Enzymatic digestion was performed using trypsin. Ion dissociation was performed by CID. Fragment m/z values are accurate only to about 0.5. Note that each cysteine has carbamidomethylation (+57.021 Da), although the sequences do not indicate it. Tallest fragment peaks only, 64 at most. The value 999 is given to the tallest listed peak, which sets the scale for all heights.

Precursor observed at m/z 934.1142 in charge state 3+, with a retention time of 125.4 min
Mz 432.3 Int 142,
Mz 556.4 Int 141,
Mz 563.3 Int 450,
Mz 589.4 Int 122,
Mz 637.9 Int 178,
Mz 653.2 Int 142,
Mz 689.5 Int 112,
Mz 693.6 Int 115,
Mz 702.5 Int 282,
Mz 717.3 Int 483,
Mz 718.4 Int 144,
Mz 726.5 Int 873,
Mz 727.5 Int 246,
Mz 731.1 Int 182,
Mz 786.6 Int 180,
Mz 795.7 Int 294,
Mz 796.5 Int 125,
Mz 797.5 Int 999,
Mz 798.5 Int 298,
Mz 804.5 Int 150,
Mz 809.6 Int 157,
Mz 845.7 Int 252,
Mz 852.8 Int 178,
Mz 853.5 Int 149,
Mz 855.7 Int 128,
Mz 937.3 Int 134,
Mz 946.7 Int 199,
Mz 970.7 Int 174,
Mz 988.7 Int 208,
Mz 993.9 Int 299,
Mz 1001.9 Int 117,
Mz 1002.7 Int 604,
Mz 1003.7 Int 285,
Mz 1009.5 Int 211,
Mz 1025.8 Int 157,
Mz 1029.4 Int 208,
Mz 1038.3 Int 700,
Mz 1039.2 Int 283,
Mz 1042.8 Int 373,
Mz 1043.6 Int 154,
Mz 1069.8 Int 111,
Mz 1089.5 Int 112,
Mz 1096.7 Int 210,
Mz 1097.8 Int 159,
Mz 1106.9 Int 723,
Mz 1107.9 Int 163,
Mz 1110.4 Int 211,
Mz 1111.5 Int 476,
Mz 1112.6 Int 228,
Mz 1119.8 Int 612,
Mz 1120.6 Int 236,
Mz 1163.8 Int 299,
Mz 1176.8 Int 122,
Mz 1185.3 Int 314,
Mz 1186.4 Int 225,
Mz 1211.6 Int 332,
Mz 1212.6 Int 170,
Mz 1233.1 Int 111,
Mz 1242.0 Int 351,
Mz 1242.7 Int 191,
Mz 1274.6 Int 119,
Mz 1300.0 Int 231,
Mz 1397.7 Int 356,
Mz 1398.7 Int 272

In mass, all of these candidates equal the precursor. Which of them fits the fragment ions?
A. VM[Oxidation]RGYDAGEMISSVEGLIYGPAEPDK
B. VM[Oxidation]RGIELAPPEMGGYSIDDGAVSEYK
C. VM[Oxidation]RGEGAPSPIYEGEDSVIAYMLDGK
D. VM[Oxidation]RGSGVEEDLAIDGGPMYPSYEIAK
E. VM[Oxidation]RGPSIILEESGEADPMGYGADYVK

C (VM[Oxidation]RGEGAPSPIYEGEDSVIAYMLDGK).

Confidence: very high
Annotated peaks: y4 = 432.3, b11++ = 556.4, y5 = 563.3, b5 = 589.4, b12++ = 637.9, b13++ = 702.5, b7 = 717.3, b7 13C = 718.4, y6 = 726.5, y6 13C = 727.5, b14++ = 731.1, b15++ = 795.7, y7 = 797.5, y7 13C = 798.5, y15++ = 845.7, b19++ = 1002.7, y9 = 1009.5, b20++ = 1038.3, y19++ = 1042.8, y10 = 1096.7, y10 13C = 1097.8, y21++ = 1106.9, b11 = 1111.5, b11 13C = 1112.6, b21++ = 1119.8, b22++ = 1185.3, y11 = 1211.6, y11 13C = 1212.6, b23++ = 1242.0, b12 = 1274.6, y13 = 1397.7, y13 13C = 1398.7